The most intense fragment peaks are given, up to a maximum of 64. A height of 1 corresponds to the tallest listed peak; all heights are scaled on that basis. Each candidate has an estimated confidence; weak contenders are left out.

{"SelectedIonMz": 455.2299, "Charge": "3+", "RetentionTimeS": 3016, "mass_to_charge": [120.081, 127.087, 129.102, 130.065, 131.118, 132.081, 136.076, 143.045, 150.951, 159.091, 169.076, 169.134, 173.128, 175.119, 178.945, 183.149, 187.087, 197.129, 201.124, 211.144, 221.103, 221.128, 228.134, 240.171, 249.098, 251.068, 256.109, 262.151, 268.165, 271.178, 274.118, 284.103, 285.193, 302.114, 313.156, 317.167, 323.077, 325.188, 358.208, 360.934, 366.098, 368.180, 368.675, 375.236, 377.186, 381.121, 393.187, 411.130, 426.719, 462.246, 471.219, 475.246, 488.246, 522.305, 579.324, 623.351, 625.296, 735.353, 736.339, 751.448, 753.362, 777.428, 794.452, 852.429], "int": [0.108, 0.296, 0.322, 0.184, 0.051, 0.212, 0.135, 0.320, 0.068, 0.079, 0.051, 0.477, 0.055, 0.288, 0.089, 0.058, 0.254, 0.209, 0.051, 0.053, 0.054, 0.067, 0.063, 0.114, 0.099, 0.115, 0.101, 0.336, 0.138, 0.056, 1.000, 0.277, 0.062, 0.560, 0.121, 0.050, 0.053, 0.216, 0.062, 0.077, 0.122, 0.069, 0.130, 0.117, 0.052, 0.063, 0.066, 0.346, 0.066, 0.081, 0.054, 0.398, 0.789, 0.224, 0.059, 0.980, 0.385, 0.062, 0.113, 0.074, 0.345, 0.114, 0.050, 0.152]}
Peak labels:
immonium W	159.091
PV-CO internal	169.134
y1	175.119
LP-CO internal	183.149
PV internal	197.129
LP internal	211.144
VQ internal	228.134
y2	262.151
a2	274.118
b2-H2O	284.103
b2	302.114
y5++	313.156
y8+++	317.167
PVQ internal	325.188
y6-H2O++	368.180
y6-NH3++	368.675
y6++	377.186
y7++	426.719
PVQH internal	462.246
y4-NH3	471.219
y8++	475.246
y4	488.246
y6-H2O	735.353
y6-NH3	736.339
y6	753.362
y7	852.429
Sequence: DWLPVQHPESR (confidence 99%)
Calculated monoisotopic mass: 1362.6680 Da
Error: -0.1 ppm
Matched intensity: 51%
Observed mass: 1362.668 Da

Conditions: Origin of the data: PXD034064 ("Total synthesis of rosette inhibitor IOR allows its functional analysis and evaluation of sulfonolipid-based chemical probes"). Protease: trypsin.